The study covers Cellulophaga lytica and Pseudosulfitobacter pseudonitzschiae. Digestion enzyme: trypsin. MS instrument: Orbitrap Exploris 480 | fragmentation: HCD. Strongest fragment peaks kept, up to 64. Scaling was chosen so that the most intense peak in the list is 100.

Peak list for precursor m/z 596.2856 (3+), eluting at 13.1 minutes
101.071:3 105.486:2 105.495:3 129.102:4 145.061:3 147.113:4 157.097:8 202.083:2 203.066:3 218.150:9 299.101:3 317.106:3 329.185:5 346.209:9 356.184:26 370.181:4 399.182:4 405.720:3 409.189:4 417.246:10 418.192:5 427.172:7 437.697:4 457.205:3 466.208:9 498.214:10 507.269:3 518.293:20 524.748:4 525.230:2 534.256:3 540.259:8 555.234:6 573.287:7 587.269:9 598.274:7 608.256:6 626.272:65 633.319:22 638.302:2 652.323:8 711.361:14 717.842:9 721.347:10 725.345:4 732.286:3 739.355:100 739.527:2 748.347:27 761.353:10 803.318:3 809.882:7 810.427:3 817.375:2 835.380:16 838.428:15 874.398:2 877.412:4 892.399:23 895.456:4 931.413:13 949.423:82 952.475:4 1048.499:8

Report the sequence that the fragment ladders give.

The uncharged mass of the precursor at m/z 596.2856 (3+) is 1785.835 Da.

The y series goes from the C-terminus, and its starting value is water plus a proton (19.018):
y1 147.113: +128.095 = K
y2 218.150: +71.037 = A
y3 346.209: +128.059 = Q
y4 417.246: +71.037 = A
y5 518.293: +101.047 = T
y6 633.319: +115.026 = D
y7 748.347: +115.028 = D
y8 835.380: +87.033 = S
y9 892.399: +57.019 = G
y10 949.423: +57.024 = G
y11 1048.499: +99.076 = V
Difference between MH+ and the last y ion: 738.34 = an unresolved gap

b ladder as read from the N-terminus, with a proton (1.007) as the base:
b? 427.172: +426.165 = an unresolved gap
b? 498.214: +71.042 = A
b? 555.234: +57.020 = G
b? 626.272: +71.038 = A
b? 739.355: +113.083 = L/I
b? 838.428: +99.073 = V
b? 952.475: +114.047 = tentatively N, or G + G

Sequence with mass gaps: <gap 426.165>AGALVGGSDDTAQAK. L stands for leucine or isoleucine, which have the same mass.

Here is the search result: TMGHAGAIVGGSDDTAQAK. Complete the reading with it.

TMGH accounts for the 426.165 gap (calc. 426.169).
Whole peptide: calculated 1785.832 Da, measured 1785.835.

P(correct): 0.99
Annotated peaks: 147.113 (y1) | 218.150 (y2) | 346.209 (y3) | 417.246 (y4) | 518.293 (y5) | 633.319 (y6) | 748.347 (y7) | 835.380 (y8) | 418.192 (y8 2+) | 892.399 (y9) | 949.423 (y10) | 1048.499 (y11) | 524.748 (y11 2+) | 427.172 (b4) | 498.214 (b5) | 555.234 (b6) | 626.272 (b7) | 739.355 (b8) | 370.181 (b8 2+) | 838.428 (b9) | 952.475 (b11) | 129.102 (y1-H2O) | 329.185 (y3-NH3) | 817.375 (y8-H2O) | 409.189 (y8-H2O 2+) | 874.398 (y9-H2O) | 437.697 (y9-H2O 2+) | 931.413 (y10-H2O) | 466.208 (y10-H2O 2+) | 608.256 (b7-H2O) | 721.347 (b8-H2O) | 399.182 (a4) | 598.274 (a7) | 711.361 (a8) | 810.427 (a9) | 145.061 (GS internal) | 157.097 (VG internal) | 202.083 (GGS internal) | 203.066 (SD internal) | 101.071 (imm. Q)